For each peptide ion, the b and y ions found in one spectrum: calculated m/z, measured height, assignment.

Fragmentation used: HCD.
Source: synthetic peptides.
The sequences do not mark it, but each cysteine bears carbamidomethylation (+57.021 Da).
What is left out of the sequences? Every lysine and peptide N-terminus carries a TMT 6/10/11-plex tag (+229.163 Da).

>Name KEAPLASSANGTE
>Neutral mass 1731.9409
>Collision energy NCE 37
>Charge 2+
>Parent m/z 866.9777
mass|RA|Ion
148.060|24|y1
249.108|18|y2
306.130|4|y3
420.173|3|y4
534.845|100|b6++
578.361|78|b7++
587.428|32|b1
621.877|61|b8++
657.395|24|b9++
714.417|28|b10++
716.471|44|b2
742.927|13|b11++
787.508|44|b3
793.451|2|b12++
884.561|6|b4
946.448|1|y10
997.645|20|b5
1068.682|17|b6
1155.714|8|b7
1242.746|8|b8
1313.783|3|b9
1427.826|2|b10
//

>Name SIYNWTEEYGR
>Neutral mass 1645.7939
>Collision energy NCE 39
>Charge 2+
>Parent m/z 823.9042
mass|RA|Ion
175.119|48|y1
232.140|14|y2
317.202|100|b1
395.204|68|y3
430.286|56|b2
524.246|36|y4
593.350|38|b3
653.289|13|y5
707.393|64|b4
754.337|16|y6
893.472|16|b5
940.416|15|y7
994.520|9|b6
1054.459|15|y8
1123.562|9|b7
1217.522|16|y9
1252.605|4|b8
1330.606|8|y10
//

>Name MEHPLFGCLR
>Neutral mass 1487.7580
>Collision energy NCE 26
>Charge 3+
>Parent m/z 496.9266
mass|RA|Ion
175.119|3|y1
314.160|24|b3++
361.211|3|b1
362.686|14|b4++
419.228|23|b5++
431.734|82|y7++
448.234|2|y3
490.253|30|b2
492.762|6|b6++
505.255|24|y4
521.273|1|b7++
601.288|3|b8++
627.312|100|b3
652.324|100|y5
765.408|26|y6
862.460|23|y7
//

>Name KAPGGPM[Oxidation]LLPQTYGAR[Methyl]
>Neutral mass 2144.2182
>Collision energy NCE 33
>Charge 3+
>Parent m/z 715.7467
mass|RA|Ion
189.135|8|y1
294.218|3|b1++
317.193|3|y3
329.736|11|b2++
403.711|21|y7++
406.773|7|b4++
435.284|12|b5++
460.253|2|y8++
480.257|3|y4
483.810|3|b6++
557.328|41|b7++
587.428|5|b1
613.870|66|b8++
658.465|10|b2
670.412|82|b9++
709.363|4|y6
744.387|5|y14++
782.968|1|b11++
806.416|100|y7
812.539|1|b4
869.561|6|b5
919.500|11|y8
979.053|2|b15++
1032.584|7|y9
1339.817|4|b9
//